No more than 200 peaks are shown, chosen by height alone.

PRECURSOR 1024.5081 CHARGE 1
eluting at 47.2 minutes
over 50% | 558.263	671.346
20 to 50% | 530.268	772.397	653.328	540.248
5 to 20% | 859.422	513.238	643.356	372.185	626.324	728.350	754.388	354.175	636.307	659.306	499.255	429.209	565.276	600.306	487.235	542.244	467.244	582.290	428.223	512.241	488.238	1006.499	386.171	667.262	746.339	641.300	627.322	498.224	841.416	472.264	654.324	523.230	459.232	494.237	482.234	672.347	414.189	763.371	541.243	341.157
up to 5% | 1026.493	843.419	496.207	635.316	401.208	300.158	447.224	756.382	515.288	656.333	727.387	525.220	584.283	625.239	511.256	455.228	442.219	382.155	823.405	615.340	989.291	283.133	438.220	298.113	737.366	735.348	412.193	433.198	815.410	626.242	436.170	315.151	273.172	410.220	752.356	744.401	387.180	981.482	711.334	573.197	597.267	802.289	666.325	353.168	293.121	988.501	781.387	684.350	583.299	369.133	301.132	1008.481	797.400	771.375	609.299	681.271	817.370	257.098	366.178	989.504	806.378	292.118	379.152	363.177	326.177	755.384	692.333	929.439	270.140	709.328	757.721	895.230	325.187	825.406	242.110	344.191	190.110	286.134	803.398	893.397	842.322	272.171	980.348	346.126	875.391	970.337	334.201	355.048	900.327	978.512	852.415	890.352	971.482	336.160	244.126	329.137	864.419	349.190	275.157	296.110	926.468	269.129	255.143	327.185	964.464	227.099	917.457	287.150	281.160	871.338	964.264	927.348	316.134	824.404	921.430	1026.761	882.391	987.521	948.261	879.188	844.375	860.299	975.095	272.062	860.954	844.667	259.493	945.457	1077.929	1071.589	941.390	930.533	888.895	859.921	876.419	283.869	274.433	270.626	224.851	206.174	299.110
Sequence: ATAQWITSF (very high)
Calculated monoisotopic mass: 1023.5025 Da
Mass error: -1.7 ppm
Matched intensity: 47%
Bond coverage: 7 of 8
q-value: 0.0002
Precursor neutral mass: 1023.501 Da
Order not fixed by the main ion series: A1-T2
Marked peaks: 244.126: b3, 344.191: a4, 354.175: y3, 372.185: b4, 428.223: internal QWI, 467.244: y4, 499.255: internal AQWI, 530.268: a5, 540.248: b5-H2O, 541.243: b5-NH3, 558.263: b5, 635.316: y5-H2O, 643.356: a6, 653.328: y5, 654.324: y5 M+1, 671.346: b6, 672.347: b6 M+1, 744.401: a7, 754.388: b7-H2O, 755.384: b7-H2O M+1, 763.371: y6-H2O, 772.397: b7, 781.387: y6, 841.416: b8-H2O, 852.415: y7, 859.422: b8, 1006.499: parent-H2O

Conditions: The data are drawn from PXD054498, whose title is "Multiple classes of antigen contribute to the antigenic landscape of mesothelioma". This sample is of Homo sapiens origin. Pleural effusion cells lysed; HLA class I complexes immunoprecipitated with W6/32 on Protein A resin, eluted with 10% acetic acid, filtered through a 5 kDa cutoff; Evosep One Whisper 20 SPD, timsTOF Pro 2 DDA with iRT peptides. The spectra come from peptides that were not subjected to protease digestion. Mass spectrometer used: Bruker Daltonics timsTOF series.